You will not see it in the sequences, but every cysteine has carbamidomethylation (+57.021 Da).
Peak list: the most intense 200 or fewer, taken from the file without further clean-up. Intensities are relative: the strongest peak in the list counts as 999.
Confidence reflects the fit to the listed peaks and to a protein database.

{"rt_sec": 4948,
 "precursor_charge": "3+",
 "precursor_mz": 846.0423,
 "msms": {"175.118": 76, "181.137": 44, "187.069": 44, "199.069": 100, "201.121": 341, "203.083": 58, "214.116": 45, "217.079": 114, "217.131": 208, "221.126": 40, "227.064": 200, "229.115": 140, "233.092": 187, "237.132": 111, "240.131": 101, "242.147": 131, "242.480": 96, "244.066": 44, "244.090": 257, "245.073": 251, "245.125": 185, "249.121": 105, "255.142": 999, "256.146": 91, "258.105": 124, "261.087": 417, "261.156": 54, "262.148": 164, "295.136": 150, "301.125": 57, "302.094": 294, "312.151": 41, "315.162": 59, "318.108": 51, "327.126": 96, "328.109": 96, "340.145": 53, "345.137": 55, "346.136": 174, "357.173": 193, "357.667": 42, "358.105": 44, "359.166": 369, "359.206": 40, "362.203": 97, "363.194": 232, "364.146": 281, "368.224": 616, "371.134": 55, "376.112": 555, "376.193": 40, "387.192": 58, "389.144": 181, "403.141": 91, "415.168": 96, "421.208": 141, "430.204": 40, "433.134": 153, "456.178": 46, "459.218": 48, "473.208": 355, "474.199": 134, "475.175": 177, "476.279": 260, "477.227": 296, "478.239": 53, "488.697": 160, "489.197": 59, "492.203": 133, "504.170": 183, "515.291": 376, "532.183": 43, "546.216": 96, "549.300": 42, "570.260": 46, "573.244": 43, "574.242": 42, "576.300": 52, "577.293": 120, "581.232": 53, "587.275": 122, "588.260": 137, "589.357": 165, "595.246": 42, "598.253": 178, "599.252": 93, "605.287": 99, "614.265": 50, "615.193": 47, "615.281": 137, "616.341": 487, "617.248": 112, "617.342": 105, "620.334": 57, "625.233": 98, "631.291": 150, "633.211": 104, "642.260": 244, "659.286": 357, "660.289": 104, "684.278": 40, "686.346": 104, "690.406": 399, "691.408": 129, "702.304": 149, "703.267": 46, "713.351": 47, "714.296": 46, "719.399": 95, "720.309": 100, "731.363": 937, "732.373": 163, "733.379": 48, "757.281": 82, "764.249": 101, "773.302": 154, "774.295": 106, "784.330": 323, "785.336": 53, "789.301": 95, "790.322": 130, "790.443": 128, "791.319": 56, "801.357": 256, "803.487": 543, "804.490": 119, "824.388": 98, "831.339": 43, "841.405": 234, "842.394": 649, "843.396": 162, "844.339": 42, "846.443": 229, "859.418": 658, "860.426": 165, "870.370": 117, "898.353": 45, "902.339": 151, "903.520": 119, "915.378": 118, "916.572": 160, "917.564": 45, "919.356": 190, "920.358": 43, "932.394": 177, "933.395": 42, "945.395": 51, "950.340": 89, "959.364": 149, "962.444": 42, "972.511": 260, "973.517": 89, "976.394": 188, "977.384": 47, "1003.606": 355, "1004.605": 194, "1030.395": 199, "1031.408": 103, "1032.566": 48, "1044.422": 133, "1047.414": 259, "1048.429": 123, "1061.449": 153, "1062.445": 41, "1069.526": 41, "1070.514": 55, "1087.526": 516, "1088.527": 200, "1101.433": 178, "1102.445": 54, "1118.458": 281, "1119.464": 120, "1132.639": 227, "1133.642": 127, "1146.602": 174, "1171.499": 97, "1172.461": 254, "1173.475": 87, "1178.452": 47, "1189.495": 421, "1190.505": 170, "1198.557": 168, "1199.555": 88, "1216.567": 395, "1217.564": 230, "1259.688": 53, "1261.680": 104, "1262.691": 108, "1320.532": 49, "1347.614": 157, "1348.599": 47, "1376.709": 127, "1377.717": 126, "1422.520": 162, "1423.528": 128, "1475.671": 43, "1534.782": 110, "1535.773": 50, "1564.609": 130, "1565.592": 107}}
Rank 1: AAPFNNWMEGAMEDLQDTFIVH, probability 0.99
Chemical formula: C113H162N28O35S2 | Explained intensity: 58% | From protein: Alpha-actinin-1 (ACTN1, P12814) | Precursor neutral mass: 2535.105 Da | Stretches of unproven order: A1-P3, F4-N6, V21-H22
Peak labels: 255.14 (y2); 731.36 (y6); 859.42 (y7); 842.39 (y7-17); 368.22 (y3); 376.11 (internal MED); 1087.53 (y9); 616.34 (y5); 1189.50 (b11); 261.09 (internal ME); 1216.57 (y10); 515.29 (y4); 359.17 (internal PFN); 659.29 (internal PFNNW); 473.21 (internal PFNN); 201.12 (internal DL-28); 784.33 (b7-17); 477.23 (internal DTFI); 1118.46 (b10); 364.15 (internal DTF); 972.51 (y8); 244.09 (internal QD); 801.36 (b7); 1172.46 (b11-17); 245.07 (internal ED); 841.41 (y7-18); 1217.56 (y10 13C); 217.13 (internal PF-28); 1088.53 (y9 13C); 227.06 (internal ED-18); 357.17 (internal DLQ); 233.09 (internal ME-28); 245.13 (internal PF); 389.14 (internal MEGA); 1101.43 (b10-17); 598.25 (b6-17); 932.39 (b8); 346.14 (internal DTF-18); 1190.51 (b11 13C); 1198.56 (y10-18); 860.43 (y7 13C); 843.40 (y7-17 13C); 1347.61 (y11); 421.21 (y7-18^2+); 229.12 (internal DL); 615.28 (b6); 492.20 (internal QDTF); 242.15 (internal LQ); 1564.61 (b14); 790.32 (internal PFNNWM); 258.11 (internal EGA); 1119.46 (b10 13C); 915.38 (b8-17); 217.08 (internal DT); 237.13 (y2-18); 249.12 (internal TF); 617.34 (y5 13C); 660.29 (internal PFNNW 13C); 240.13 (b3); 199.07 (internal DT-18); 362.20 (internal TFI); 327.13 (internal QDT-18); 415.17 (internal NNW); 599.25 (b6-17 13C); 256.15 (y2 13C); 973.52 (y8 13C); 1199.56 (y10-18 13C); 489.20 (internal MEDL); 203.08 (internal AM); 301.13 (internal NW); 791.32 (internal PFNNWM 13C); 345.14 (internal QDT); 1102.45 (b10-17 13C); 261.16 (internal FI); 785.34 (b7-17 13C); 478.24 (y8-17^2+); 318.11 (internal MEG); 1320.53 (b12); 713.35 (y6-18); 187.07 (internal EG); 1475.67 (y13); 933.40 (b8 13C); 1069.53 (y9-18); 221.13 (internal TF-28); 430.20 (internal APFN)

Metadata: The biological source of the sample is Homo sapiens. Sample conditions: strain: HCA2-hTert; material: primary fibroblasts; genotype: wild type; treatment: heavy SILAC labeling (13C6 Arg, 13C6 Lys); time: 4 days of labeling; medium: SILAC MEM with 15% dialyzed FBS; setting: confluent quiescent culture; fraction: 5. The data were collected using HCD fragmentation.